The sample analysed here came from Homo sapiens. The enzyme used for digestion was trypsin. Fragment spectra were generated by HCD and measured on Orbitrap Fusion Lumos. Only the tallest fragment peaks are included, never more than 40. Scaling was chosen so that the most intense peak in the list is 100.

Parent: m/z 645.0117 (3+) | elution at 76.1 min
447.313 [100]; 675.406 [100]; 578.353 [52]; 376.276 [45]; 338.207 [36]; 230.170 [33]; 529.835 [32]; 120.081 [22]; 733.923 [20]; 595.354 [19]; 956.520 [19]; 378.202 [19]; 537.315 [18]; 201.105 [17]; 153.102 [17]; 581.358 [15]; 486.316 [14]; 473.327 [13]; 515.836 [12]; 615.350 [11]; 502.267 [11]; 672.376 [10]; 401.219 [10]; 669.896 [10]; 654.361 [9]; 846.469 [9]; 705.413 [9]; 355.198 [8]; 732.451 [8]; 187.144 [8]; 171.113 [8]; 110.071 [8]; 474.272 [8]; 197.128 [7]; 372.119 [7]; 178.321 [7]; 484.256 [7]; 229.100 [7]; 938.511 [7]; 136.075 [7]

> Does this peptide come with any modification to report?
Yes (a TMT 6/10/11-plex tag on K17).

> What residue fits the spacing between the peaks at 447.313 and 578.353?
With a residue mass of 131.040, methionine (M) matches the gap of 131.040.

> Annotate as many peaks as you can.
120.081 is immonium F; 171.113 is a2; 197.128 is internal PV; 201.105 is internal PM-CO; 229.100 is internal PM; 230.170 is cleaved tag; 338.207 is y4++; 355.198 is b4; 376.276 is y1; 401.219 is internal PVGF; 447.313 is y2; 474.272 is a5; 484.256 is b5-H2O; 502.267 is b5; 578.353 is y3; 615.350 is b6; 654.361 is b7-H2O; 672.376 is b7; 675.406 is y4; 846.469 is y6; 938.511 is b10-H2O; 956.520 is b10

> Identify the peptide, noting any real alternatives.
TPVGFIGLGNMGNPMAK[TMT6plex]
Certainty: 0.99